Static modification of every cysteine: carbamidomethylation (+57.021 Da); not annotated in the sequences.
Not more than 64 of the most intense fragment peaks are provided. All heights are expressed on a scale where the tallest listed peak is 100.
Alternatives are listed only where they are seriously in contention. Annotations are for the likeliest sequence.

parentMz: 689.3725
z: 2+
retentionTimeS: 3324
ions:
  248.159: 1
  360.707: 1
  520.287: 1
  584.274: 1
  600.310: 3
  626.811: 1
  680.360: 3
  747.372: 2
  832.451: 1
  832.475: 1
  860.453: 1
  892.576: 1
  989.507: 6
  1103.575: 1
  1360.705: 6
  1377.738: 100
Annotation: [(600.310, "b5"), (747.372, "b6 +F"), (860.453, "b7 +I"), (989.507, "b8 +E"), (680.360, "prec-H2O^2+"), (1377.738, "prec")]
Candidates, best first:
- QRVTDFIELEK: 0.90
Molecular formula: C61H100N16O20
Monoisotopic mass: 1376.7300 Da
Explained intensity: 87%
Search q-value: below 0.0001
Protein: Outer membrane protein TolC (SAMN05444388_102476, A0A1M5JCZ8)
Residues: 171-181
Taxon: Flavobacterium johnsoniae
Observed mass: 1376.730 Da

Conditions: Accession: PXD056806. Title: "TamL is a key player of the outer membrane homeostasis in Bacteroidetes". Source organism: Flavobacterium johnsoniae. Sample conditions: medium: CYE medium. Peptides were produced with trypsin as the protease. Which instrument? timsTOF Pro.